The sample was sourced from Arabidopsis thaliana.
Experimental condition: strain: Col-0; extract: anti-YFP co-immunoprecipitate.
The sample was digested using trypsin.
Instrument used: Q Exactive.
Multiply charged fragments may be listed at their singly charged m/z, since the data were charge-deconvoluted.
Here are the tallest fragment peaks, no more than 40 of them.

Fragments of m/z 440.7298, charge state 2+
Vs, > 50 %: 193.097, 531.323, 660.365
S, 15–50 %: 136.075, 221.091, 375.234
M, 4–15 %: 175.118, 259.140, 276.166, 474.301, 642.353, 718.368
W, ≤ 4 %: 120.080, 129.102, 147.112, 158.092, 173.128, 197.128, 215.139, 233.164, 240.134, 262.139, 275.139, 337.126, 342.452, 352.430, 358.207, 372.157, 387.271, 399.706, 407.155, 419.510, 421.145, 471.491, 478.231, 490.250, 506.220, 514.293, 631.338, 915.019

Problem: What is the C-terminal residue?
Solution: Arginine, i.e. R.

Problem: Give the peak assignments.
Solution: 175.118 is y1; 276.166 is y2; 375.234 is y3; 474.301 is y4; 531.323 is y5; 660.365 is y6; 221.091 is b2; 407.155 is b4; 506.220 is b5; 158.092 is y1-NH3; 259.140 is y2-NH3; 358.207 is y3-NH3; 514.293 is y5-NH3; 642.353 is y6-H2O; 193.097 is a2; 478.231 is a5; 136.075 is Y immonium

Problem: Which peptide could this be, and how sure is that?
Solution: GYEGVVTR
Reliability: 99%

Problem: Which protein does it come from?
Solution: Large ribosomal subunit protein uL3y (ARP2, P22738), residues 228 to 235; the same sequence is also encoded elsewhere (other genes: 12).

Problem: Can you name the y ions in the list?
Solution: y1, y2, y3, y4, y5 and y6.